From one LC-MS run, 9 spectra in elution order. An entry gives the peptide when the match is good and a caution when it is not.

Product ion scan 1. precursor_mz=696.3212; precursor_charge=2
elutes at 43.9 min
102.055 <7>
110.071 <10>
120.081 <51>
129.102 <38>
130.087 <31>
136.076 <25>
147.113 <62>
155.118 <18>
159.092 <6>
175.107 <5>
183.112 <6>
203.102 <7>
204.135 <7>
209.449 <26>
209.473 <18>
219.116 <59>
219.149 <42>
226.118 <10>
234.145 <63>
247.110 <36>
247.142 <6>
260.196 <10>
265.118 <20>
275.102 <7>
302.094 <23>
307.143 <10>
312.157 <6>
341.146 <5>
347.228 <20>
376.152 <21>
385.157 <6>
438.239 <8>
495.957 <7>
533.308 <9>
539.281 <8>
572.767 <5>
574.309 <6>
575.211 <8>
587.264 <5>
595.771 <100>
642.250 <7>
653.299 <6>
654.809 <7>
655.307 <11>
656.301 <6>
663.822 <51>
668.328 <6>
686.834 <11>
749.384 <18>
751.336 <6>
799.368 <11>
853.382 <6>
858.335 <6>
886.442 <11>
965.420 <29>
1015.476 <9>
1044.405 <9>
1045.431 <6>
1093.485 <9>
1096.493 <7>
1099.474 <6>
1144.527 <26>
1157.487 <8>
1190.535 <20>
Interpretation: M[Oxidation]VEEHSEWLSK picked at isotope +1
Confidence: 99%
Calculated monoisotopic mass: 1389.6235 Da; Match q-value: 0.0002; Precursor neutral mass: 1390.628 Da (M+1 peak); Order not fixed by the main ion series: M1-V2, S6-E7
Assignments:
102.055 <7> [E immonium]
110.071 <10> [H immonium]
120.081 <51> [unassigned]
129.102 <38> [y1-H2O]
130.087 <31> [y1-NH3]
136.076 <25> [unassigned]
147.113 <62> [y1]
155.118 <18> [unassigned]
159.092 <6> [W immonium]
175.107 <5> [unassigned]
183.112 <6> [b2-CH4SO]
203.102 <7> [unassigned]
204.135 <7> [unassigned]
209.449 <26> [unassigned]
209.473 <18> [unassigned]
219.116 <59> [a2]
219.149 <42> [unassigned]
226.118 <10> [unassigned]
234.145 <63> [y2]
247.110 <36> [b2]
247.142 <6> [unassigned]
260.196 <10> [unassigned]
265.118 <20> [unassigned]
275.102 <7> [unassigned]
302.094 <23> [unassigned]
307.143 <10> [unassigned]
312.157 <6> [b3-CH4SO]
341.146 <5> [unassigned]
347.228 <20> [y3]
376.152 <21> [b3]
385.157 <6> [unassigned]
438.239 <8> [unassigned]
495.957 <7> [unassigned]
533.308 <9> [y4]
539.281 <8> [unassigned]
572.767 <5> [y9^2]
574.309 <6> [unassigned]
575.211 <8> [unassigned]
587.264 <5> [unassigned]
595.771 <100> [unassigned]
642.250 <7> [b5]
653.299 <6> [unassigned]
654.809 <7> [unassigned]
655.307 <11> [unassigned]
656.301 <6> [unassigned]
663.822 <51> [prec-CH4SO^2]
668.328 <6> [unassigned]
686.834 <11> [unassigned]
749.384 <18> [y6]
751.336 <6> [unassigned]
799.368 <11> [unassigned]
853.382 <6> [unassigned]
858.335 <6> [b7]
886.442 <11> [y7]
965.420 <29> [unassigned]
1015.476 <9> [y8]
1044.405 <9> [b8]
1045.431 <6> [unassigned]
1093.485 <9> [unassigned]
1096.493 <7> [unassigned]
1099.474 <6> [unassigned]
1144.527 <26> [y9]
1157.487 <8> [b9]
1190.535 <20> [unassigned]

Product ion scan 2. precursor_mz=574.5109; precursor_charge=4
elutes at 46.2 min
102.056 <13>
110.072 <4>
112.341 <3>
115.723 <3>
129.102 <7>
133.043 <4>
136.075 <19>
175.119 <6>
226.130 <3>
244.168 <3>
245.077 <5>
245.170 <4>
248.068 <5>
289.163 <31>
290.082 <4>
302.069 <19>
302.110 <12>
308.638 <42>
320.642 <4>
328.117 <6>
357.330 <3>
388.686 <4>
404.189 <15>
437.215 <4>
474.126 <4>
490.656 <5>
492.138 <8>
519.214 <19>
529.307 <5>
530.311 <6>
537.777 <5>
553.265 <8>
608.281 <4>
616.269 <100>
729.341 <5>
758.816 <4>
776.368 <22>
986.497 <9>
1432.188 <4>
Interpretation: ATLHHTDPISC[Carbamidomethyl]EDSLPDDNR picked at isotope +2
Confidence: 90%
Calculated monoisotopic mass: 2292.0077 Da; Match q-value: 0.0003; Precursor neutral mass: 2294.014 Da (M+2 peak); Order not fixed by the main ion series: A1-D7, S10-S14
Assignments:
102.056 <13> [E immonium]
110.072 <4> [H immonium]
112.341 <3> [unassigned]
115.723 <3> [unassigned]
129.102 <7> [unassigned]
133.043 <4> [C(cam) immonium]
136.075 <19> [unassigned]
175.119 <6> [y1]
226.130 <3> [unassigned]
244.168 <3> [unassigned]
245.077 <5> [int ED]
245.170 <4> [unassigned]
248.068 <5> [int SC[Carbamidomethyl]]
289.163 <31> [y2]
290.082 <4> [int C[Carbamidomethyl]E]
302.069 <19> [unassigned]
302.110 <12> [unassigned]
308.638 <42> [y5^2]
320.642 <4> [unassigned]
328.117 <6> [unassigned]
357.330 <3> [unassigned]
388.686 <4> [b7^2]
404.189 <15> [y3]
437.215 <4> [b8^2]
474.126 <4> [unassigned]
490.656 <5> [unassigned]
492.138 <8> [int SC[Carbamidomethyl]ED]
519.214 <19> [y4]
529.307 <5> [unassigned]
530.311 <6> [unassigned]
537.777 <5> [unassigned]
553.265 <8> [unassigned]
608.281 <4> [b11-H2O^2]
616.269 <100> [y5]
729.341 <5> [y6]
758.816 <4> [unassigned]
776.368 <22> [b7]
986.497 <9> [b9]
1432.188 <4> [unassigned]

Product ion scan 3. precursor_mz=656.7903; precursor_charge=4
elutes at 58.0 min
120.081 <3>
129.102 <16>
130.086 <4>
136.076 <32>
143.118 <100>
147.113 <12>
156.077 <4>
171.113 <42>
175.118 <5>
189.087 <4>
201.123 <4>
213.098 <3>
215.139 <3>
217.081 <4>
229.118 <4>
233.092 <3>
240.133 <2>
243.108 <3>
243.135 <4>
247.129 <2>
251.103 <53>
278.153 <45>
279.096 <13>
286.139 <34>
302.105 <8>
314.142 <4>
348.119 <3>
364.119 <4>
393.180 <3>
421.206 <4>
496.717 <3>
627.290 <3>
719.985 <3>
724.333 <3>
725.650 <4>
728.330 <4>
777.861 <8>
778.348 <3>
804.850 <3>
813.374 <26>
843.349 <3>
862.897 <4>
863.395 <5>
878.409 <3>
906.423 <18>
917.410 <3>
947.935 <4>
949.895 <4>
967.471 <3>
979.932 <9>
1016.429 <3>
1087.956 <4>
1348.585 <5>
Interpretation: GLDYSEM[Oxidation]SVAYRPSHADATYDMK picked at isotope +1
Confidence: 99%
Calculated monoisotopic mass: 2622.1367 Da; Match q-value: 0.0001; Precursor neutral mass: 2623.132 Da (M+1 peak); Order not fixed by the main ion series: G1-L2, S5-E6, Y11-A16, A18-Y20
Assignments:
120.081 <3> [unassigned]
129.102 <16> [y1-H2O]
130.086 <4> [y1-NH3]
136.076 <32> [Y immonium]
143.118 <100> [a2]
147.113 <12> [y1]
156.077 <4> [unassigned]
171.113 <42> [b2]
175.118 <5> [unassigned]
189.087 <4> [int SE-CO]
201.123 <4> [int LD-CO]
213.098 <3> [unassigned]
215.139 <3> [unassigned]
217.081 <4> [int SE]
229.118 <4> [int LD]
233.092 <3> [int YS-H2O]
240.133 <2> [unassigned]
243.108 <3> [unassigned]
243.135 <4> [unassigned]
247.129 <2> [unassigned]
251.103 <53> [int YS]
278.153 <45> [y2]
279.096 <13> [int DY]
286.139 <34> [b3]
302.105 <8> [unassigned]
314.142 <4> [unassigned]
348.119 <3> [unassigned]
364.119 <4> [int SEM[Oxidation]]
393.180 <3> [y3]
421.206 <4> [int SVAY]
496.717 <3> [unassigned]
627.290 <3> [unassigned]
719.985 <3> [unassigned]
724.333 <3> [unassigned]
725.650 <4> [y19^3]
728.330 <4> [y6]
777.861 <8> [y13^2]
778.348 <3> [b14-NH3^2]
804.850 <3> [y14-NH3^2]
813.374 <26> [y14^2]
843.349 <3> [y7]
862.897 <4> [y15^2]
863.395 <5> [y15^2 iso1]
878.409 <3> [unassigned]
906.423 <18> [y16^2]
917.410 <3> [unassigned]
947.935 <4> [y17-CH4SO^2]
949.895 <4> [unassigned]
967.471 <3> [unassigned]
979.932 <9> [y17^2]
1016.429 <3> [unassigned]
1087.956 <4> [y19^2]
1348.585 <5> [unassigned]

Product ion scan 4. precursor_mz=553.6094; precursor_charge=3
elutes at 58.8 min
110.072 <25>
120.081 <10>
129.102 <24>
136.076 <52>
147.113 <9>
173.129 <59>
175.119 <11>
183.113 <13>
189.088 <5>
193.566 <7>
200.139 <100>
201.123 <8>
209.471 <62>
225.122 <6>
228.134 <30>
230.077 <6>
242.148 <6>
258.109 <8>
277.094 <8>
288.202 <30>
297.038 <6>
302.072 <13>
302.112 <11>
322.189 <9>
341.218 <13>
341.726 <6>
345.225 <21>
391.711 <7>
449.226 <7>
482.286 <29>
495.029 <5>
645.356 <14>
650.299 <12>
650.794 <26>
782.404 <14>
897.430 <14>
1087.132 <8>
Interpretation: NLLQEYN[Deamidated]HYHGIR picked at isotope +1
Confidence: 90%
Calculated monoisotopic mass: 1656.8009 Da; Precursor neutral mass: 1657.806 Da (M+1 peak); Order not fixed by the main ion series: N1-L2, Q4-Y6
Assignments:
110.072 <25> [H immonium]
120.081 <10> [unassigned]
129.102 <24> [unassigned]
136.076 <52> [Y immonium]
147.113 <9> [unassigned]
173.129 <59> [unassigned]
175.119 <11> [y1]
183.113 <13> [unassigned]
189.088 <5> [unassigned]
193.566 <7> [unassigned]
200.139 <100> [a2]
201.123 <8> [unassigned]
209.471 <62> [unassigned]
225.122 <6> [unassigned]
228.134 <30> [b2]
230.077 <6> [unassigned]
242.148 <6> [int LQ]
258.109 <8> [int QE]
277.094 <8> [unassigned]
288.202 <30> [y2]
297.038 <6> [unassigned]
302.072 <13> [unassigned]
302.112 <11> [unassigned]
322.189 <9> [unassigned]
341.218 <13> [b3]
341.726 <6> [unassigned]
345.225 <21> [y3]
391.711 <7> [y6^2]
449.226 <7> [y7^2]
482.286 <29> [y4]
495.029 <5> [unassigned]
645.356 <14> [y5]
650.299 <12> [y10-H2O^2]
650.794 <26> [y10-NH3^2]
782.404 <14> [y6]
897.430 <14> [y7]
1087.132 <8> [unassigned]

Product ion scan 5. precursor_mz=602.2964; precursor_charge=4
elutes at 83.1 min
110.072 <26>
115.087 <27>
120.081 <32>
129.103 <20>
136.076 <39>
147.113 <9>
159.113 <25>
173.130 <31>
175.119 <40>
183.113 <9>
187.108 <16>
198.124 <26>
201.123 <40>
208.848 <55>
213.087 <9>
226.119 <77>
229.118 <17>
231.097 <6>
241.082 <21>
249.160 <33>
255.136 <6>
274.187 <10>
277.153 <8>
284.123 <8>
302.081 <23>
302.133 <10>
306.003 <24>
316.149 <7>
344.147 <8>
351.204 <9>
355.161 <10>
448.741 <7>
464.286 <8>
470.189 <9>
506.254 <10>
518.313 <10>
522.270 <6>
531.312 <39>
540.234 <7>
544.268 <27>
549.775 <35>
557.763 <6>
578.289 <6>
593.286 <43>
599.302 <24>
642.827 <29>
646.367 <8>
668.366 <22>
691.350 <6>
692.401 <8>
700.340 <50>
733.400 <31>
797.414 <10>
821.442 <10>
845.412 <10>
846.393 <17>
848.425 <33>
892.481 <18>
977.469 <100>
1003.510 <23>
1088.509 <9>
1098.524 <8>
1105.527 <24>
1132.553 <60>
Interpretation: LYSVDLDSLDSVSDVEHPMKR picked at isotope +1
Confidence: 99%
Calculated monoisotopic mass: 2404.1580 Da; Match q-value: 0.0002; Precursor neutral mass: 2405.156 Da (M+1 peak); Order not fixed by the main ion series: L1-Y2, S3-D5, L6-L9, P18-K20
Assignments:
110.072 <26> [H immonium]
115.087 <27> [unassigned]
120.081 <32> [unassigned]
129.103 <20> [unassigned]
136.076 <39> [Y immonium]
147.113 <9> [unassigned]
159.113 <25> [unassigned]
173.130 <31> [unassigned]
175.119 <40> [y1]
183.113 <9> [unassigned]
187.108 <16> [unassigned]
198.124 <26> [unassigned]
201.123 <40> [unassigned]
208.848 <55> [unassigned]
213.087 <9> [unassigned]
226.119 <77> [unassigned]
229.118 <17> [unassigned]
231.097 <6> [unassigned]
241.082 <21> [unassigned]
249.160 <33> [a2]
255.136 <6> [unassigned]
274.187 <10> [unassigned]
277.153 <8> [b2]
284.123 <8> [int SVD-H2O]
302.081 <23> [unassigned]
302.133 <10> [int SVD]
306.003 <24> [unassigned]
316.149 <7> [int LDS]
344.147 <8> [int DLD]
351.204 <9> [unassigned]
355.161 <10> [unassigned]
448.741 <7> [y7^2]
464.286 <8> [unassigned]
470.189 <9> [unassigned]
506.254 <10> [y8^2]
518.313 <10> [unassigned]
522.270 <6> [unassigned]
531.312 <39> [y4]
540.234 <7> [unassigned]
544.268 <27> [unassigned]
549.775 <35> [y9^2]
557.763 <6> [unassigned]
578.289 <6> [b5]
593.286 <43> [unassigned]
599.302 <24> [y10^2]
642.827 <29> [y11^2]
646.367 <8> [unassigned]
668.366 <22> [y5]
691.350 <6> [unassigned]
692.401 <8> [unassigned]
700.340 <50> [y12^2]
733.400 <31> [unassigned]
797.414 <10> [y6]
821.442 <10> [unassigned]
845.412 <10> [unassigned]
846.393 <17> [unassigned]
848.425 <33> [unassigned]
892.481 <18> [unassigned]
977.469 <100> [b18-H2O^2]
1003.510 <23> [unassigned]
1088.509 <9> [unassigned]
1098.524 <8> [y9]
1105.527 <24> [unassigned]
1132.553 <60> [unassigned]

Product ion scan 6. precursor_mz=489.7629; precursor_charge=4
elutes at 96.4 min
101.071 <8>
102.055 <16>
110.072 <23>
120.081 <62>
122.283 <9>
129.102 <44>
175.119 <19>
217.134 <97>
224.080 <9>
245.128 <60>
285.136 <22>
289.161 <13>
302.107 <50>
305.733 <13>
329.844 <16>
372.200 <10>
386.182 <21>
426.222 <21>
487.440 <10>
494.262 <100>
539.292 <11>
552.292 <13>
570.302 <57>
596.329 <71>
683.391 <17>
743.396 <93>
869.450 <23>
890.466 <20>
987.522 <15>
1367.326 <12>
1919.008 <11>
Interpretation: FHTLALEGVPFFGLHNR picked at isotope +1
Confidence: 99%
Calculated monoisotopic mass: 1954.0214 Da; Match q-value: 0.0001; Precursor neutral mass: 1955.022 Da (M+1 peak); Order not fixed by the main ion series: F1-H2, L4-A5, E7-G8, G13-L14
Assignments:
101.071 <8> [unassigned]
102.055 <16> [E immonium]
110.072 <23> [H immonium]
120.081 <62> [F immonium]
122.283 <9> [unassigned]
129.102 <44> [unassigned]
175.119 <19> [y1]
217.134 <97> [int PF-CO]
224.080 <9> [unassigned]
245.128 <60> [int PF]
285.136 <22> [b2]
289.161 <13> [y2]
302.107 <50> [unassigned]
305.733 <13> [unassigned]
329.844 <16> [y8^3]
372.200 <10> [y6^2]
386.182 <21> [b3]
426.222 <21> [y3]
487.440 <10> [unassigned]
494.262 <100> [y8^2]
539.292 <11> [unassigned]
552.292 <13> [b5-H2O]
570.302 <57> [b5]
596.329 <71> [y5]
683.391 <17> [b6]
743.396 <93> [y6]
869.450 <23> [b8]
890.466 <20> [y7]
987.522 <15> [y8]
1367.326 <12> [unassigned]
1919.008 <11> [unassigned]

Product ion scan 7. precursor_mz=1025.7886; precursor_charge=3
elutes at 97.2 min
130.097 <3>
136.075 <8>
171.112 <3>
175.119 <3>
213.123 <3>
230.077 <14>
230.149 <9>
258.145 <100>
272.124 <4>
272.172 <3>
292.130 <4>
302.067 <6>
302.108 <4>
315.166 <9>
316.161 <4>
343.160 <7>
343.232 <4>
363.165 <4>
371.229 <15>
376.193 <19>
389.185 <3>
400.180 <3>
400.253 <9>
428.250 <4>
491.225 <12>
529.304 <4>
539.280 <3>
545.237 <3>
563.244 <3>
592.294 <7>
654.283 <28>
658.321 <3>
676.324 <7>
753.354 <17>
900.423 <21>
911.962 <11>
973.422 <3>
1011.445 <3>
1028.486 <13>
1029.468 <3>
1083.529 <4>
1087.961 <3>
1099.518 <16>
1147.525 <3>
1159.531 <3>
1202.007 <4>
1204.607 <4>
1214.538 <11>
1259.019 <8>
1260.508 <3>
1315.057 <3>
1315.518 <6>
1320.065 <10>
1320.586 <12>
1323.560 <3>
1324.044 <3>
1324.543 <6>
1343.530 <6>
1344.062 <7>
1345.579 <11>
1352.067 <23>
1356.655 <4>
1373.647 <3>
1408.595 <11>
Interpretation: SGILGENNNMVTM[Oxidation]HDVMDAQFVYDNSR picked at isotope +2
Confidence: 50%
Other possibilities: SGILGENNNM[Oxidation]VTMHDVMDAQFVYDNSR picked at isotope +2 50%
Precursor neutral mass: 3074.344 Da (M+2 peak)
Assignments for the leading candidate:
130.097 <3> [unassigned]
136.075 <8> [Y immonium]
171.112 <3> [int GI]
175.119 <3> [y1]
213.123 <3> [unassigned]
230.077 <14> [int DN]
230.149 <9> [a3]
258.145 <100> [b3]
272.124 <4> [unassigned]
272.172 <3> [unassigned]
292.130 <4> [unassigned]
302.067 <6> [unassigned]
302.108 <4> [unassigned]
315.166 <9> [unassigned]
316.161 <4> [unassigned]
343.160 <7> [unassigned]
343.232 <4> [a4]
363.165 <4> [unassigned]
371.229 <15> [b4]
376.193 <19> [y3]
389.185 <3> [unassigned]
400.180 <3> [unassigned]
400.253 <9> [a5]
428.250 <4> [b5]
491.225 <12> [y4]
529.304 <4> [unassigned]
539.280 <3> [b6-H2O]
545.237 <3> [unassigned]
563.244 <3> [unassigned]
592.294 <7> [unassigned]
654.283 <28> [y5]
658.321 <3> [unassigned]
676.324 <7> [unassigned]
753.354 <17> [y6]
900.423 <21> [y7]
911.962 <11> [unassigned]
973.422 <3> [unassigned]
1011.445 <3> [y8-NH3]
1028.486 <13> [y8]
1029.468 <3> [unassigned]
1083.529 <4> [unassigned]
1087.961 <3> [y18^2]
1099.518 <16> [y9]
1147.525 <3> [unassigned]
1159.531 <3> [unassigned]
1202.007 <4> [y20^2]
1204.607 <4> [unassigned]
1214.538 <11> [y10]
1259.019 <8> [y21^2]
1260.508 <3> [unassigned]
1315.057 <3> [y22-NH3^2]
1315.518 <6> [unassigned]
1320.065 <10> [y23-CH4SO^2]
1320.586 <12> [unassigned]
1323.560 <3> [y22^2]
1324.044 <3> [unassigned]
1324.543 <6> [unassigned]
1343.530 <6> [y23-NH3^2]
1344.062 <7> [unassigned]
1345.579 <11> [y11]
1352.067 <23> [y23^2]
1356.655 <4> [unassigned]
1373.647 <3> [unassigned]
1408.595 <11> [y24^2]

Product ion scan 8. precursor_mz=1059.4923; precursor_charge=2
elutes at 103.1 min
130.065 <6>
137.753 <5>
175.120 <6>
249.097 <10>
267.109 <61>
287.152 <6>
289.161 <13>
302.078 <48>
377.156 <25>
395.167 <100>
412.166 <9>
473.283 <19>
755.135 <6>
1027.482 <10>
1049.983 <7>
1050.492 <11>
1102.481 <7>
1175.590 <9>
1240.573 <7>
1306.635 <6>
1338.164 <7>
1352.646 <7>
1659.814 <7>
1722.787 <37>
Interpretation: EHQPC[Carbamidomethyl]IIFM[Oxidation]DEIDAIGGR picked at isotope +1
Confidence: 90%
Calculated monoisotopic mass: 2115.9718 Da; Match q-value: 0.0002; Precursor neutral mass: 2116.970 Da (M+1 peak); Order not fixed by the main ion series: E1-H2, P4-I6, I7-D13, A14-I15
Assignments:
130.065 <6> [unassigned]
137.753 <5> [unassigned]
175.120 <6> [y1]
249.097 <10> [b2-H2O]
267.109 <61> [b2]
287.152 <6> [unassigned]
289.161 <13> [y3]
302.078 <48> [unassigned]
377.156 <25> [b3-H2O]
395.167 <100> [b3]
412.166 <9> [unassigned]
473.283 <19> [y5]
755.135 <6> [unassigned]
1027.482 <10> [unassigned]
1049.983 <7> [prec-H2O^2]
1050.492 <11> [prec-H2O^2 iso1]
1102.481 <7> [unassigned]
1175.590 <9> [unassigned]
1240.573 <7> [unassigned]
1306.635 <6> [unassigned]
1338.164 <7> [unassigned]
1352.646 <7> [y12]
1659.814 <7> [unassigned]
1722.787 <37> [unassigned]

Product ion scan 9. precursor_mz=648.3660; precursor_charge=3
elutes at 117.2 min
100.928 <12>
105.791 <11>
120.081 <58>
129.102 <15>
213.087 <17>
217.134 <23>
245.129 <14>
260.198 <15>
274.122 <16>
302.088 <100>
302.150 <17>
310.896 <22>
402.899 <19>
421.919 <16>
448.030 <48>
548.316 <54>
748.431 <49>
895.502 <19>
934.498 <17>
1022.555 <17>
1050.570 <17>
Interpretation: HLLGSITPDLFSIPYLR picked at isotope +1
Confidence: 90%
Calculated monoisotopic mass: 1941.0724 Da; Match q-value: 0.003; Precursor neutral mass: 1942.076 Da (M+1 peak); Order not fixed by the main ion series: H1-D9, S12-I13, P14-R17
Assignments:
100.928 <12> [unassigned]
105.791 <11> [unassigned]
120.081 <58> [F immonium]
129.102 <15> [unassigned]
213.087 <17> [unassigned]
217.134 <23> [unassigned]
245.129 <14> [unassigned]
260.198 <15> [unassigned]
274.122 <16> [unassigned]
302.088 <100> [unassigned]
302.150 <17> [unassigned]
310.896 <22> [unassigned]
402.899 <19> [unassigned]
421.919 <16> [unassigned]
448.030 <48> [unassigned]
548.316 <54> [y4]
748.431 <49> [y6]
895.502 <19> [y7]
934.498 <17> [b9]
1022.555 <17> [unassigned]
1050.570 <17> [unassigned]

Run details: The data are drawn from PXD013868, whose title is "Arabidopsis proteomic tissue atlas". Sampled organism(s): Arabidopsis thaliana. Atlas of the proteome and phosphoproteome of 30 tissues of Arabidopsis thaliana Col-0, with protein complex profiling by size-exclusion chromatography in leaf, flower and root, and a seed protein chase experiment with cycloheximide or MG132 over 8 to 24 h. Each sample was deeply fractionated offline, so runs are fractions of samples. Experimental condition: strain: Columbia-0; genotype: wild type. Protease used: trypsin. Data were collected with HCD fragmentation on Q Exactive HF.